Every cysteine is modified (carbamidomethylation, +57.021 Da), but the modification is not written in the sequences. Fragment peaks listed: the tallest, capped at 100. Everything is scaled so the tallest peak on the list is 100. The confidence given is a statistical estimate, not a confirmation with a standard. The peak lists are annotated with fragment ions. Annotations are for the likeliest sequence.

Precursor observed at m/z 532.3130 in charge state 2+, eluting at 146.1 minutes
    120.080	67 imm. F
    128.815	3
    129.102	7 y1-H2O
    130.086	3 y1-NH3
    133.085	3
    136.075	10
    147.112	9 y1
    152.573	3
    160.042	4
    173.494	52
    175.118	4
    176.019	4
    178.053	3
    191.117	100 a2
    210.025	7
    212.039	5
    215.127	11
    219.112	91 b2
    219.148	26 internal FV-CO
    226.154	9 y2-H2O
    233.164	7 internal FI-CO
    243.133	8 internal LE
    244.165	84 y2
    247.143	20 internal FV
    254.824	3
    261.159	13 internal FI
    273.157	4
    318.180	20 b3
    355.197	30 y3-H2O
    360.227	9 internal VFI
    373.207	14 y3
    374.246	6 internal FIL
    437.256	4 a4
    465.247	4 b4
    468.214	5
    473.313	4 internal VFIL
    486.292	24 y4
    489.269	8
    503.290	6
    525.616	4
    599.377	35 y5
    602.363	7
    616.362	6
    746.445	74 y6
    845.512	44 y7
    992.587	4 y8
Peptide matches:
1. AFVFILEPK 0.99
PTMs: none | Molecular formula: C54H82N10O12 | Calculated mass: 1062.6114 Da | Precursor mass error: +0.1 ppm | Cleavages seen: 8 of 8 | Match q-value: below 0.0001 | Species: Mus musculus | Neutral mass: 1062.611 Da | Order not fixed by the main ion series: none

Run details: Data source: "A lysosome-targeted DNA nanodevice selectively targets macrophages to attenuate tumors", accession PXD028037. The biological source of the sample is Mus musculus. Enzymatic digestion was performed using trypsin. Instrument = Orbitrap Fusion Lumos; fragmentation = HCD.